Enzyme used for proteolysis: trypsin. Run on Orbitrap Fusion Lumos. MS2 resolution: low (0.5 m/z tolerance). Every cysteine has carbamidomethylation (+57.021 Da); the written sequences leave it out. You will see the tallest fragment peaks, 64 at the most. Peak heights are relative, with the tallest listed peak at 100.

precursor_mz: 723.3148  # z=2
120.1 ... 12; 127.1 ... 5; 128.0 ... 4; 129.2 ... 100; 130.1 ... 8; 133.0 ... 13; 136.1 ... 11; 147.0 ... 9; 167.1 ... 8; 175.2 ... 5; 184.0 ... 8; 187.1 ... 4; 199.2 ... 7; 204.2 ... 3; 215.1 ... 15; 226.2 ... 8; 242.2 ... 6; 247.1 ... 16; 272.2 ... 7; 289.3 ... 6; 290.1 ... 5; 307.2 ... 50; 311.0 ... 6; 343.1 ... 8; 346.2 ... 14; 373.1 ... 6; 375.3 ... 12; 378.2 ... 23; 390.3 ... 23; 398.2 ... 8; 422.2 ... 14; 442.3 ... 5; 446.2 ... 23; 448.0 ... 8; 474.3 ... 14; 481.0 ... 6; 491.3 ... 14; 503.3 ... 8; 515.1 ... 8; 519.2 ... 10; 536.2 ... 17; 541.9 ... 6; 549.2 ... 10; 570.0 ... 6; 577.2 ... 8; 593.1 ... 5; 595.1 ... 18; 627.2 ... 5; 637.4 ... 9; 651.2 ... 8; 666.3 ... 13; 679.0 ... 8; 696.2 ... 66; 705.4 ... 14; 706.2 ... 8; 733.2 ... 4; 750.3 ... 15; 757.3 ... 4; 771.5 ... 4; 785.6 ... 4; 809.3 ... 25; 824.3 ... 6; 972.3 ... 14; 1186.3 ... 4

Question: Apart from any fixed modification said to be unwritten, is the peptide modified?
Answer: No modification to report.

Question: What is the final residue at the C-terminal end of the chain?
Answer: Lysine, symbol K.

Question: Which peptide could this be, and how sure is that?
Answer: KMDVYICNDCK (prob. 0.99)

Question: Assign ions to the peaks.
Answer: 129.2 = y1-H2O+, 136.1 = imm(Y), 147.0 = y1+, 242.2 = b2-H2O+, 307.2 = y2+, 375.3 = b3+, 422.2 = y3+, 446.2 = a4+, 474.3 = b4+, 519.2 = y4-NH3+, 536.2 = y4+, 637.4 = b5+, 696.2 = y5+, 733.2 = b6-NH3+, 750.3 = b6+, 809.3 = y6+, 972.3 = y7+, 1186.3 = y9+

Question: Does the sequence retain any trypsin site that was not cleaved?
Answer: Total missed: 1 (after K1).